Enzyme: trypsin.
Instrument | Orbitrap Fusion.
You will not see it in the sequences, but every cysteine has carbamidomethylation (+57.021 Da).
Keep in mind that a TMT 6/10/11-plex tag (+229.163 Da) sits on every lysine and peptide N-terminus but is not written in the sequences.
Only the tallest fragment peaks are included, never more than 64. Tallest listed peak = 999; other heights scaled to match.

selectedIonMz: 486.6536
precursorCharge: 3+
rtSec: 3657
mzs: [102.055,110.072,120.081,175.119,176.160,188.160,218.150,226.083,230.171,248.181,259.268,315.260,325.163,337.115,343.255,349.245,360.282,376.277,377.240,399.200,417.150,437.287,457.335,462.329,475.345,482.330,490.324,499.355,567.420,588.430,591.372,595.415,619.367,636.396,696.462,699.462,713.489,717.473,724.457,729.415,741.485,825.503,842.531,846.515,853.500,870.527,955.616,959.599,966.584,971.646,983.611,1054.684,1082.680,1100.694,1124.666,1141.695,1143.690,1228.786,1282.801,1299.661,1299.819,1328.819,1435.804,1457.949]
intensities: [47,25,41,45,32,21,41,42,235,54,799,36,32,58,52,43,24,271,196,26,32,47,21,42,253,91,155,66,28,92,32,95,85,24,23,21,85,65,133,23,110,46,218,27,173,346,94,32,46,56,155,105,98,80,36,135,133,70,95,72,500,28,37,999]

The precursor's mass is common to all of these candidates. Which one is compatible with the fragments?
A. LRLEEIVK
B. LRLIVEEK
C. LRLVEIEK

The peptide is LRLEEIVK (A). Matching b and y ions: 12 for A, 6 for B and 6 for C.

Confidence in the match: 99%
Matched peaks: 102.055 imm. E | 230.171 intact tag | 315.260 a1 | 343.255 b1 | 376.277 y1 | 457.335 y2-H2O | 475.345 y2 | 482.330 b2-NH3 | 499.355 b2 | 588.430 y3 | 595.415 b3-NH3 | 699.462 y4-H2O | 713.489 a4 | 717.473 y4 | 724.457 b4-NH3 | 741.485 b4 | 842.531 a5 | 846.515 y5 | 853.500 b5-NH3 | 870.527 b5 | 955.616 a6 | 959.599 y6 | 966.584 b6-NH3 | 983.611 b6 | 1054.684 a7 | 1082.680 b7 | 1457.949 prec